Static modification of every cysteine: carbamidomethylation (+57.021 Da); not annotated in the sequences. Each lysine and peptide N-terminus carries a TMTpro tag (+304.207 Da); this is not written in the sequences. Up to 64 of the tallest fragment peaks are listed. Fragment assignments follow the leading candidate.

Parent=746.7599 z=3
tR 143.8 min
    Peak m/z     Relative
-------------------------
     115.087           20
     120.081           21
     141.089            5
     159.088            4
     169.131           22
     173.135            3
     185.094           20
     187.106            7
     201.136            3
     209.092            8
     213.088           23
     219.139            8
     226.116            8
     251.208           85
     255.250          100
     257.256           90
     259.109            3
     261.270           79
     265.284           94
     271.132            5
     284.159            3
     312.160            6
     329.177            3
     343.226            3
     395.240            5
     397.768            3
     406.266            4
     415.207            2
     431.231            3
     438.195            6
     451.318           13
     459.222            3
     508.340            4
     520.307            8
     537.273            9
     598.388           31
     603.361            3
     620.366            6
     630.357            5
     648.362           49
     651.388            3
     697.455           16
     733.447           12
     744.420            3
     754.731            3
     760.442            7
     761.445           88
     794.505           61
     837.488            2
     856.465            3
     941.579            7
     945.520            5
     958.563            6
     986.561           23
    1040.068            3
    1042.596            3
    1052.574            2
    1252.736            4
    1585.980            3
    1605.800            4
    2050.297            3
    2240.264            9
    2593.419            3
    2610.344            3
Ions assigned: 451.318 -> y1 +K | 598.388 -> y2 +F | 697.455 -> y3 +V | 794.505 -> y4 +P | 941.579 -> y5 +F | 1252.736 -> y8 +PDV | 406.266 -> b1 +T | 520.307 -> b2 +N | 648.362 -> b3 +Q | 761.445 -> b4 +L | 986.561 -> b6 +PQ | 630.357 -> b3-H2O | 744.420 -> b4-NH3 | 620.366 -> a3 | 733.447 -> a4 | 958.563 -> a6 | 438.195 -> int(PQPD) | 459.222 -> int(PDVF) | 120.081 -> Imm-F
Match: TNQLPQPDVFPVFK [0.99]
Mods: only the fixed ones | Elemental formula: C93[13C]14H166N20[15N]4O27 | Monoisotopic mass: 2237.2705 Da | Error: -5.7 ppm | Cleavages seen: 10 of 13 | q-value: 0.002 | From protein: Apoptosis antagonizing transcription factor (Aatf, A0A8C2LHT3) | Residues: 259-272 | Species: Cricetulus griseus | Peptide ends: one end was not made by the enzyme

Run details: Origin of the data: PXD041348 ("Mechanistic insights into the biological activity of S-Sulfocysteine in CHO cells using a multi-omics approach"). The material is from Cricetulus griseus. Recorded for this sample: run type: fraction series; strain: CHO-K1 GS; material: cells; extract: tryptic peptides, high pH reversed-phase fraction; fraction: fraction 4. The protease used was trypsin. MS instrument: timsTOF Pro.